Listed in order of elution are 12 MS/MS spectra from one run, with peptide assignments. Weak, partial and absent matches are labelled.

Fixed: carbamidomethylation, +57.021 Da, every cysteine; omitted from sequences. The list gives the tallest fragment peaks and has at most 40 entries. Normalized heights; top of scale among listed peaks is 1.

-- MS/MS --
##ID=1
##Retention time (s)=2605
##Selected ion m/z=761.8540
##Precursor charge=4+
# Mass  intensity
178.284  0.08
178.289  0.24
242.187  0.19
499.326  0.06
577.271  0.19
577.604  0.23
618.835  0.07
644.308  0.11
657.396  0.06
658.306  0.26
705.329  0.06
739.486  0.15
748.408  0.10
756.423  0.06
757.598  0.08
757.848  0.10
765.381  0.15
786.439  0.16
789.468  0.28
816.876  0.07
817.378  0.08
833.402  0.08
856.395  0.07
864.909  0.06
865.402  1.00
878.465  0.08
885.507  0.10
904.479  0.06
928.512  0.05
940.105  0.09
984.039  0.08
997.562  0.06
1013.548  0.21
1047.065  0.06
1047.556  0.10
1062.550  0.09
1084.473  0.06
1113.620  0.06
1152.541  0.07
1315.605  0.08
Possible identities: {"SGKYDTIICNYPN[+0.9840]GDMVGHTGVM[+15.9949]EAAVK": "less likely", "SGKYDTIICNYPN[+0.9840]GDM[+15.9949]VGHTGVMEAAVK": "less likely"}
The peaks do not settle the modification site.
Peak annotations, taking the likeliest candidate:
| m/z | ion |
|---|---|
| 577.271 | y_17^3 |
| 577.604 | y_17^3 isotope |
| 658.306 | b_11^2 |
| 757.598 | p-NH3^4 |
| 757.848 | p-NH3^4 isotope |
| 765.381 | b_7 |
| 816.876 | y_16^2 |
| 817.378 | y_16^2 isotope |
| 833.402 | y_17-CH4SO^2 |
| 856.395 | y_17-H2O^2 |
| 865.402 | y_17^2 |
| 878.465 | b_8 |
| 1152.541 | b_10 |
| 1315.605 | b_11 |

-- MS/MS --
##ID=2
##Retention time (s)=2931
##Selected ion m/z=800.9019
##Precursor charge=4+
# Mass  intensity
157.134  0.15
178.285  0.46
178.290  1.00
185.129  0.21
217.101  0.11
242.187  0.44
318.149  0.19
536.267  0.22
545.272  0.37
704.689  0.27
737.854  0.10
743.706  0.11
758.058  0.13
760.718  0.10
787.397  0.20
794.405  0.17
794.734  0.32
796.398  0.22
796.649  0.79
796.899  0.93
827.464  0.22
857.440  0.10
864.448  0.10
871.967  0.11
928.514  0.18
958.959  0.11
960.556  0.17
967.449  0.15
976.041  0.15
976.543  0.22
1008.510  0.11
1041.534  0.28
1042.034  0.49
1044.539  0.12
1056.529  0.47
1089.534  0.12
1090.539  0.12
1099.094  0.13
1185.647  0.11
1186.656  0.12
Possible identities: none found

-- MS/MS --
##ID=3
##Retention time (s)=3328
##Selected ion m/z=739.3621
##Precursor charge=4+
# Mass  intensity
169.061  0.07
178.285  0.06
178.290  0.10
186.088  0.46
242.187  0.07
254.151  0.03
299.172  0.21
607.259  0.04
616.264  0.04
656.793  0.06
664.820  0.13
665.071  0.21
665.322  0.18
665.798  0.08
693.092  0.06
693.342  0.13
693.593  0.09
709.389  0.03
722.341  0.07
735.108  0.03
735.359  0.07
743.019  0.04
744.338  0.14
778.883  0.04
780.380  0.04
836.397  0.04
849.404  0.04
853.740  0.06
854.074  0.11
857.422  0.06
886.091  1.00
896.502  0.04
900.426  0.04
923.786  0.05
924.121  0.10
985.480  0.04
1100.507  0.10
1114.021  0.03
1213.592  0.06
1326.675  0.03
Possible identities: {"ANLPGYLGNCHSSGTVILDQLGEE[+14.0157]HMK": "less likely", "ANLPGYLGNCHSSGTVILDQLGE[+14.0157]EHMK": "less likely"}
The peaks do not settle the modification site.
Peak annotations, taking the likeliest candidate:
| m/z | ion |
|---|---|
| 169.061 | b_2-NH3 |
| 186.088 | b_2 |
| 299.172 | b_3 |
| 664.820 | y_24^4 |
| 665.071 | y_24^4 isotope |
| 665.322 | y_24^4 2nd isotope |
| 693.092 | y_25^4 |
| 693.342 | y_25^4 isotope |
| 693.593 | y_25^4 2nd isotope |
| 735.108 | p-NH3^4 |
| 735.359 | p-NH3^4 isotope |
| 744.338 | y_6 |
| 780.380 | y_21^3 |
| 853.740 | y_23^3 |
| 854.074 | y_23^3 isotope |
| 857.422 | y_7 |
| 886.091 | y_24^3 |
| 923.786 | y_25^3 |
| 924.121 | y_25^3 isotope |
| 985.480 | y_8 |
| 1100.507 | y_9 |
| 1213.592 | y_10 |
| 1326.675 | y_11 |

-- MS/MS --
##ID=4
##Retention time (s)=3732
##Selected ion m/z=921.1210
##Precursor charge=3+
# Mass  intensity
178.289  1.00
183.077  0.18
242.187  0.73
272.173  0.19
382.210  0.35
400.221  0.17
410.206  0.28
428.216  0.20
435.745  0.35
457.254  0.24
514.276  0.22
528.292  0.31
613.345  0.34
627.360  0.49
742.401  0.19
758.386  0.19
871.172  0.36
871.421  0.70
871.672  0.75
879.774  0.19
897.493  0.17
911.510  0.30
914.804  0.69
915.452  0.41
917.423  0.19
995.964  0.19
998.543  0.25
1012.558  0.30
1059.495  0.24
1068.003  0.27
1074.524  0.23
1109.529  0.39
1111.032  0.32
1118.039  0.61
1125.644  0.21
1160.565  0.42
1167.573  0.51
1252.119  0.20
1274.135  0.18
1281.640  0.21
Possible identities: {"EAGGIVSDFTGGHNYMLTGNIVAGNPR[+14.0157]": "less likely"}
Peak annotations:
| m/z | ion |
|---|---|
| 183.077 | b_2-H2O |
| 400.221 | a_5 |
| 410.206 | b_5-H2O |
| 428.216 | b_5 |
| 457.254 | y_4 |
| 528.292 | y_5 |
| 627.360 | y_6 |
| 911.510 | y_9 |
| 915.452 | p-NH3^3 |
| 917.423 | b_18-NH3^2 |
| 1012.558 | y_10 |
| 1059.495 | b_21-NH3^2 |
| 1068.003 | b_21^2 |
| 1074.524 | y_20^2 |
| 1109.529 | y_21-NH3^2 |
| 1118.039 | y_21^2 |
| 1125.644 | y_11 |
| 1167.573 | y_22^2 |

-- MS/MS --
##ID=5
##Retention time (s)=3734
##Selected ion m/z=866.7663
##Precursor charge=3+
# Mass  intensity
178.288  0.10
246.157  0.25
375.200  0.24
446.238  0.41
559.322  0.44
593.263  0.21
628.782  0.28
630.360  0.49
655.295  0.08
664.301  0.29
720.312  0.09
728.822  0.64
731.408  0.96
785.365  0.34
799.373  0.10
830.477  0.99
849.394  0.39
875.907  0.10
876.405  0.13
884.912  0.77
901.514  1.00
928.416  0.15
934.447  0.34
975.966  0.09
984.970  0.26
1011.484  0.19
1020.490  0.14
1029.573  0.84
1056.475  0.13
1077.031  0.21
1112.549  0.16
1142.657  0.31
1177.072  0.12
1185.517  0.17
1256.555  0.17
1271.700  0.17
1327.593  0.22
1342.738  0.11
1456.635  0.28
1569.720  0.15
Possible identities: {"ERQEQQEQEAAELQAVTAIAEGR[+14.0157]": "about even", "ERQEQQEQEAAELQAVTAIAE[+14.0157]GR": "less likely"}
The peaks do not settle the modification site.
Peak annotations, taking the likeliest candidate:
| m/z | ion |
|---|---|
| 246.157 | y_2 |
| 375.200 | y_3 |
| 446.238 | y_4 |
| 559.322 | y_5 |
| 593.263 | b_9^2 |
| 628.782 | b_10^2 |
| 630.360 | y_6 |
| 655.295 | b_11-H2O^2 |
| 664.301 | b_11^2 |
| 720.312 | b_12-NH3^2 |
| 728.822 | b_12^2 |
| 731.408 | y_7 |
| 785.365 | b_13^2 |
| 799.373 | b_6 |
| 830.477 | y_8 |
| 849.394 | b_14^2 |
| 875.907 | b_15-H2O^2 |
| 876.405 | b_15-NH3^2 |
| 884.912 | b_15^2 |
| 901.514 | y_9 |
| 928.416 | b_7 |
| 934.447 | b_16^2 |
| 975.966 | b_17-H2O^2 |
| 984.970 | b_17^2 |
| 1011.484 | b_18-H2O^2 |
| 1020.490 | b_18^2 |
| 1029.573 | y_10 |
| 1056.475 | b_8 |
| 1077.031 | b_19^2 |
| 1112.549 | b_20^2 |
| 1142.657 | y_11 |
| 1177.072 | b_21^2 |
| 1185.517 | b_9 |
| 1256.555 | b_10 |
| 1271.700 | y_12 |
| 1327.593 | b_11 |
| 1342.738 | y_13 |
| 1456.635 | b_12 |
| 1569.720 | b_13 |

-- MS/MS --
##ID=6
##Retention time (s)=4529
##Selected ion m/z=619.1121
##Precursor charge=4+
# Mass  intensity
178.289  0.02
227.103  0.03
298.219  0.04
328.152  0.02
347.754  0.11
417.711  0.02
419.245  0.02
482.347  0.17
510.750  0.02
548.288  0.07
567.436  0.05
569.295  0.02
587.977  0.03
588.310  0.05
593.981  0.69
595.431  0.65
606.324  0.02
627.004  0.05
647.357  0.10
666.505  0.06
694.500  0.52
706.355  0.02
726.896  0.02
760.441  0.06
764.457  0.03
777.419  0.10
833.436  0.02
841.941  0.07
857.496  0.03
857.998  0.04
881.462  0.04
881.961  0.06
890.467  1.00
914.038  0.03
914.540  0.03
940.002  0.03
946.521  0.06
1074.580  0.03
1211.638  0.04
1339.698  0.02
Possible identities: {"RVLIIVPETLQHQWLVEMLR": "almost certain"}
Modifications: none | Molecular formula: C114H189N31O28S | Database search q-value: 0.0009
Peak annotations:
| m/z | ion |
|---|---|
| 227.103 | PE internal |
| 298.219 | b_5^2 |
| 328.152 | PET internal |
| 347.754 | b_6^2 |
| 419.245 | y_3 |
| 482.347 | b_4 |
| 548.288 | y_4 |
| 567.436 | a_5 |
| 569.295 | PETLQ internal |
| 593.981 | y_14^3 |
| 595.431 | b_5 |
| 606.324 | y_9^2 |
| 627.004 | y_15^3 |
| 647.357 | y_5 |
| 666.505 | a_6 |
| 694.500 | b_6 |
| 706.355 | PETLQH internal |
| 726.896 | y_11^2 |
| 760.441 | y_6 |
| 764.457 | b_13^2 |
| 777.419 | y_12^2 |
| 841.941 | y_13^2 |
| 857.496 | b_14^2 |
| 857.998 | b_14^2 isotope |
| 881.462 | y_14-H2O^2 |
| 881.961 | y_14-NH3^2 |
| 890.467 | y_14^2 |
| 914.038 | b_15^2 |
| 914.540 | b_15^2 isotope |
| 940.002 | y_15^2 |
| 946.521 | y_7 |
| 1074.580 | y_8 |
| 1211.638 | y_9 |
| 1339.698 | y_10 |

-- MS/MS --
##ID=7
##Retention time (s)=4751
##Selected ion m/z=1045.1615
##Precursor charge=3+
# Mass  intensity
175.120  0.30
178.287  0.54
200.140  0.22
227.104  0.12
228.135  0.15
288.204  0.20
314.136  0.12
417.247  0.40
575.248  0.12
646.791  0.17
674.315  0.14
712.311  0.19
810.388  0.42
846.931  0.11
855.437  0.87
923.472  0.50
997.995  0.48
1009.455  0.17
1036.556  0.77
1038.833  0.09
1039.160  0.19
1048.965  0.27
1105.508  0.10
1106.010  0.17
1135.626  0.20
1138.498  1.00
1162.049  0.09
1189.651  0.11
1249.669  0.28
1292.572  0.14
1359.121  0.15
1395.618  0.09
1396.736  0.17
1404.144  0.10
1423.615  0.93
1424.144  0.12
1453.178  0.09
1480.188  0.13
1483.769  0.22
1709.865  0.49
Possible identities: {"LNSFNDEMHAQLAECLKQVERDDTIR via the M+1 peak": "less likely"}
Peak annotations:
| m/z | ion |
|---|---|
| 175.120 | y_1 |
| 200.140 | a_2 |
| 228.135 | b_2 |
| 288.204 | y_2 |
| 1038.833 | p-H2O^3 |
| 1039.160 | p-NH3^3 |
| 1453.178 | y_24^2 |

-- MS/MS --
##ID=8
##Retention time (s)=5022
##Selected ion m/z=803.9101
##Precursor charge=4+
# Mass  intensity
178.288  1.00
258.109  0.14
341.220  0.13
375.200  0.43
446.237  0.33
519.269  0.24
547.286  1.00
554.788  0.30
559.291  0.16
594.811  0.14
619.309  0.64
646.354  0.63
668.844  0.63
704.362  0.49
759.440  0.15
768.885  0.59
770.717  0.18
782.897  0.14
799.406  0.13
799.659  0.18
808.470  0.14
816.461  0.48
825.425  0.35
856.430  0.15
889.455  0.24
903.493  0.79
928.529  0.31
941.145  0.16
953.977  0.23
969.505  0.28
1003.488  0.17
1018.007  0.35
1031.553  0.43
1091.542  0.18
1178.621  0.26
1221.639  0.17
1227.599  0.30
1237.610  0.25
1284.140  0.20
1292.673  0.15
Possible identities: {"KHEIISEAEAEVAEIQEQFQSGLVTAGE[+14.0157]R": "highly likely"}
Modifications: methylation on E28 | Molecular formula: C138H222N38O50 | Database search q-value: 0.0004
Peak annotations:
| m/z | ion |
|---|---|
| 258.109 | QE internal |
| 375.200 | y_3 |
| 446.237 | y_4 |
| 519.269 | b_9^2 |
| 547.286 | y_5 |
| 554.788 | b_10^2 |
| 619.309 | b_11^2 |
| 646.354 | y_6 |
| 668.844 | b_12^2 |
| 704.362 | b_13^2 |
| 759.440 | y_7 |
| 768.885 | b_14^2 |
| 770.717 | b_20^3 |
| 799.406 | p-H2O^4 |
| 799.659 | p-NH3^4 |
| 816.461 | y_8 |
| 825.425 | b_15^2 |
| 856.430 | b_23^3 |
| 889.455 | b_16^2 |
| 903.493 | y_9 |
| 953.977 | b_17^2 |
| 1018.007 | b_18^2 |
| 1031.553 | y_10 |
| 1091.542 | b_19^2 |
| 1178.621 | y_11 |
| 1227.599 | b_22^2 |
| 1237.610 | b_11 |
| 1284.140 | b_23^2 |

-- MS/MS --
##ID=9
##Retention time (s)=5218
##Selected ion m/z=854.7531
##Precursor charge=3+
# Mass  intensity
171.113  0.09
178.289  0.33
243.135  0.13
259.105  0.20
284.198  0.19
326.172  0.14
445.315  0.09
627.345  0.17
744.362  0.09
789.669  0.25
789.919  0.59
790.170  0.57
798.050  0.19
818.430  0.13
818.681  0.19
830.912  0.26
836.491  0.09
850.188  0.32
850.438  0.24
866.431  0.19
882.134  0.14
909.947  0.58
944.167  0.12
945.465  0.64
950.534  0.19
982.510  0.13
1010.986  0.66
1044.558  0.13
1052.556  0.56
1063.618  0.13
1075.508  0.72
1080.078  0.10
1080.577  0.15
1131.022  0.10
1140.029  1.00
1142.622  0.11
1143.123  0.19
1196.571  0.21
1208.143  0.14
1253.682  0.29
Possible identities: {"GLIEEMASAYEDPKEVIE[+14.0157]FYSK": "less likely", "GLIEEMASAYEDPKE[+14.0157]VIEFYSK": "less likely"}
The peaks do not settle the modification site.
Peak annotations, taking the likeliest candidate:
| m/z | ion |
|---|---|
| 171.113 | b_2 |
| 243.135 | IE internal |
| 284.198 | b_3 |
| 627.345 | y_10^2 |
| 744.362 | b_7 |
| 798.050 | y_20^3 |
| 830.912 | y_13^2 |
| 866.431 | y_14^2 |
| 909.947 | y_15^2 |
| 945.465 | y_16^2 |
| 1010.986 | y_17^2 |
| 1075.508 | y_18^2 |
| 1131.022 | y_19-H2O^2 |
| 1140.029 | y_19^2 |
| 1196.571 | y_20^2 |
| 1253.682 | y_10 |

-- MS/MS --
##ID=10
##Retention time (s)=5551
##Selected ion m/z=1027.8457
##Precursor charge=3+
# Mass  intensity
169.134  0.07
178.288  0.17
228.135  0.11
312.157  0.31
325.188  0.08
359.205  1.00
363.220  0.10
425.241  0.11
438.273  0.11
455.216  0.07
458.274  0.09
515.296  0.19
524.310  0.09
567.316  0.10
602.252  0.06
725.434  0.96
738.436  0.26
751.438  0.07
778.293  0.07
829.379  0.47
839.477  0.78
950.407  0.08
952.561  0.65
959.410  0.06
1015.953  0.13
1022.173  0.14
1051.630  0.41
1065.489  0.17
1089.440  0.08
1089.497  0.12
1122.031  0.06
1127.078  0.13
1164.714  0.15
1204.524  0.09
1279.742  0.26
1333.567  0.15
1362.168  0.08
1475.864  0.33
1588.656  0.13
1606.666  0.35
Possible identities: {"INPIEDM[+15.9949]PYDEN[+0.9840]GTPVDIVLNPLGVPSR": "highly likely"}
Modifications: oxidation on M7 and deamidation on N12 | Molecular formula: C135H213N33O47S | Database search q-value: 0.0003
Peak annotations:
| m/z | ion |
|---|---|
| 228.135 | b_2 |
| 312.157 | PVD internal |
| 325.188 | b_3 |
| 359.205 | y_3 |
| 363.220 | y_7^2 |
| 425.241 | PVDI internal |
| 438.273 | b_4 |
| 455.216 | PIED internal |
| 458.274 | y_4 |
| 515.296 | y_5 |
| 524.310 | PVDIV internal |
| 567.316 | b_5 |
| 602.252 | PIEDM[+15.9949] internal |
| 725.434 | y_7 |
| 738.436 | y_14^2 |
| 829.379 | b_7 |
| 839.477 | y_8 |
| 952.561 | y_9 |
| 1022.173 | p-NH3^3 |
| 1051.630 | y_10 |
| 1089.497 | b_9 |
| 1127.078 | y_21^2 |
| 1164.714 | y_11 |
| 1204.524 | b_10 |
| 1279.742 | y_12 |
| 1333.567 | b_11 |
| 1475.864 | y_14 |
| 1588.656 | b_14-H2O |
| 1606.666 | b_14 |

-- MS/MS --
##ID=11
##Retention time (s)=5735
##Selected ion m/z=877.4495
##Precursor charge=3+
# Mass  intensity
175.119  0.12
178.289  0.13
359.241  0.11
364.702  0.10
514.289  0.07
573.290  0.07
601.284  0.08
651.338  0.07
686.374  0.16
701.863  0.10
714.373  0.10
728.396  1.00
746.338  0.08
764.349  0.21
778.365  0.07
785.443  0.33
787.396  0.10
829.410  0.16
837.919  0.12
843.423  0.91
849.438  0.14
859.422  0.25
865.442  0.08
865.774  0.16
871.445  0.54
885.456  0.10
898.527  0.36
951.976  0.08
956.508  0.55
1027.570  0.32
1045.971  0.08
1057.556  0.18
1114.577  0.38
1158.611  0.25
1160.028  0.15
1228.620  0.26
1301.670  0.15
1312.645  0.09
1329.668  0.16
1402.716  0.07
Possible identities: {"TDLDKLVIEME[+14.0157]TNGTIDPE[+14.0157]EAIR": "about even", "TDLDKLVIEME[+14.0157]TNGTIDPEE[+14.0157]AIR": "about even"}
The peaks do not settle the modification site.
Peak annotations, taking the likeliest candidate:
| m/z | ion |
|---|---|
| 175.119 | y_1 |
| 359.241 | y_3 |
| 364.702 | y_6^2 |
| 514.289 | b_9^2 |
| 573.290 | b_5 |
| 651.338 | b_11^2 |
| 686.374 | b_6 |
| 701.863 | b_12^2 |
| 728.396 | y_6 |
| 785.443 | b_7 |
| 787.396 | b_14^2 |
| 829.410 | b_15-NH3^2 |
| 837.919 | b_15^2 |
| 843.423 | y_7 |
| 871.445 | p-H2O^3 |
| 885.456 | b_16-H2O^2 |
| 898.527 | b_8 |
| 951.976 | b_17^2 |
| 956.508 | y_8 |
| 1027.570 | b_9 |
| 1057.556 | y_9 |
| 1114.577 | y_10 |
| 1158.611 | b_10 |
| 1228.620 | y_11 |
| 1301.670 | b_11 |
| 1312.645 | y_12-NH3 |
| 1329.668 | y_12 |
| 1402.716 | b_12 |

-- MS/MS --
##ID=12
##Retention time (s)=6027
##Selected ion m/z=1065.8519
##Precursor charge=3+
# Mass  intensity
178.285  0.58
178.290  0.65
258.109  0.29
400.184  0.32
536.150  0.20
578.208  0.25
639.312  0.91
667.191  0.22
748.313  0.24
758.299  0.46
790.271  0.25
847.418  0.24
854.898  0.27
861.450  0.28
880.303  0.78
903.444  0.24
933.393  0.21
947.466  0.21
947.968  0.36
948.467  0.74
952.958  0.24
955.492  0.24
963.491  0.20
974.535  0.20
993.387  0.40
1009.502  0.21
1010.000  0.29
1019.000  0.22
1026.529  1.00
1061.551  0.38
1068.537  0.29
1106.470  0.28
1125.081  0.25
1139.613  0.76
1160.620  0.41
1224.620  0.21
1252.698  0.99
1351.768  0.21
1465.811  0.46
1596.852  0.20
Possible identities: {"AAGEAPAAPQVTAE[+14.0157]DASASLAE[+14.0157]LLNAGLGGSDNE": "less likely", "AAGEAPAAPQVTAED[+14.0157]ASASLAE[+14.0157]LLNAGLGGSDNE": "less likely"}
The peaks do not settle the modification site.
Peak annotations, taking the likeliest candidate:
| m/z | ion |
|---|---|
| 400.184 | b_5 |
| 578.208 | y_6 |
| 639.312 | b_8 |
| 748.313 | y_8 |
| 933.393 | y_10 |
| 963.491 | b_11 |

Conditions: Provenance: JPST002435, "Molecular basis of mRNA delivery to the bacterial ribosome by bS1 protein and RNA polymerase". Organism: Escherichia coli. The sample: fraction: peptide SEC fraction 7. Digestion was done with trypsin. Acquisition details: instrument Orbitrap Fusion Lumos, fragmentation HCD.